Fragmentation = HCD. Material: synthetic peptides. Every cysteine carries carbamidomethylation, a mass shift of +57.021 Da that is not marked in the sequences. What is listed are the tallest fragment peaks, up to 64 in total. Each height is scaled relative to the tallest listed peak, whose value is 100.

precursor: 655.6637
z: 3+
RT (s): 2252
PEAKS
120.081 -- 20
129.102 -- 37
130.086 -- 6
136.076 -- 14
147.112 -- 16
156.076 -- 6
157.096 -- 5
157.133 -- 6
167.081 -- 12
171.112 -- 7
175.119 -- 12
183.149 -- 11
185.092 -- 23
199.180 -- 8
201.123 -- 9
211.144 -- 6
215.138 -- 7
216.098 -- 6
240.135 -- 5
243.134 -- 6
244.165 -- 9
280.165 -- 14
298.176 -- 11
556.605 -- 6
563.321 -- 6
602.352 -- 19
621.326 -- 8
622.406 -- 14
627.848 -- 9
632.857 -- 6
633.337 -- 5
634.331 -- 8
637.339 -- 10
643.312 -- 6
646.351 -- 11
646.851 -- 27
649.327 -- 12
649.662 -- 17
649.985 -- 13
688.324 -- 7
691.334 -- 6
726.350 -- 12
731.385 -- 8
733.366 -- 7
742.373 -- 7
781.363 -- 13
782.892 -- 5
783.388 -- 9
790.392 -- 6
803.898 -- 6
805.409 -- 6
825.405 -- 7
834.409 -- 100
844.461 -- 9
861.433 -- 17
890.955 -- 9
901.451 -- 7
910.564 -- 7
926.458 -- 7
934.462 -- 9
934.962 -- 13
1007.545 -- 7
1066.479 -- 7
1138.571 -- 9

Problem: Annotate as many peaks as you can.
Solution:
ion	m/z
y(1)	147.11
y(6)	602.35
y(7)	731.39
y(8)	844.46
y(9)	1007.55
y(10)	1138.57
y(15)^2	834.41
y(15)^3	556.61
y(16)^2	890.96
y(17)^2	934.46
b(2)	185.09
b(3)	298.18
y(1)-H2O	129.10
y(1)-NH3	130.09
y(2)-NH3	201.12
y(15)-H2O^2	825.41
b(2)-H2O	167.08
b(3)-H2O	280.17
a(2)	157.10
precursor-H2O^3	649.66
precursor-NH3^3	649.99
int. IP-CO	183.15
int. IP	211.14
int. LE-CO	215.14
int. LE	243.13
Imm-Y	136.08
y(17)^2 M+1	934.96

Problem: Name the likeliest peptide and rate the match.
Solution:
1) PSIPCSGKMYLEPLSSAK | 0.99